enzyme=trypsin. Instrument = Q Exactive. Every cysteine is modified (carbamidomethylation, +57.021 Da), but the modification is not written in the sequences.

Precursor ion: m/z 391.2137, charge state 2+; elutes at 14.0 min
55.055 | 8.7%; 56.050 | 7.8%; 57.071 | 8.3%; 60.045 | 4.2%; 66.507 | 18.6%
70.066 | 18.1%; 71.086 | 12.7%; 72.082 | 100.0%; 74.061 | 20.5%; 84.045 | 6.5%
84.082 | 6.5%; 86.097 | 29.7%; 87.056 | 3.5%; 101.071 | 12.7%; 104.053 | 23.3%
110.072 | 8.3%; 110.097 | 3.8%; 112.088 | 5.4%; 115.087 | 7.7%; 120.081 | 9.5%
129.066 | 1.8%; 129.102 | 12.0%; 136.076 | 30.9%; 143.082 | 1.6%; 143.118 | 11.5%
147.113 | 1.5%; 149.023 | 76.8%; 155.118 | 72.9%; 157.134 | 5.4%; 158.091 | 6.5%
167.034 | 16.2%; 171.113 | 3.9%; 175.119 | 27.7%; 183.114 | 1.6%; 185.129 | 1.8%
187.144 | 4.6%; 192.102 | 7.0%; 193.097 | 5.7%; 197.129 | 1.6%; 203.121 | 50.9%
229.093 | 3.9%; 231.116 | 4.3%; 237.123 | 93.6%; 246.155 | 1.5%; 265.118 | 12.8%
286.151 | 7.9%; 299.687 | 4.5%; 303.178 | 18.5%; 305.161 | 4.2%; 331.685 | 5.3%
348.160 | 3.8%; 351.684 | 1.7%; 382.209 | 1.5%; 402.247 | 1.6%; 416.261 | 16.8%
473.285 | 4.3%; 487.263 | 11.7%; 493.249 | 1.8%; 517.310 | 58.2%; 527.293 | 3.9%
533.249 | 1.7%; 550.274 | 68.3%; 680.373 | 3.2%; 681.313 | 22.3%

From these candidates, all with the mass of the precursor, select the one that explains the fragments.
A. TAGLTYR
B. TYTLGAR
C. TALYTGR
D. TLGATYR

TYTLGAR, option B. Looking at matched b and y ions, we get 2 for A, 7 for B, 2 for C and 2 for D.

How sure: almost certain, 99%
Ion assignments: a2 = 237.123, y5 = 517.310, imm Y = 136.076, imm L/I = 86.097, y1 = 175.119, a1 = 74.061, y3 = 303.178, y4 = 416.261, b2 = 265.118, y3-17 = 286.151, y1-17 = 158.091, imm R-17 = 112.088, y6-18(2+) = 331.685, y6 = 680.373, y2 = 246.155, parent-18(2+) = 382.209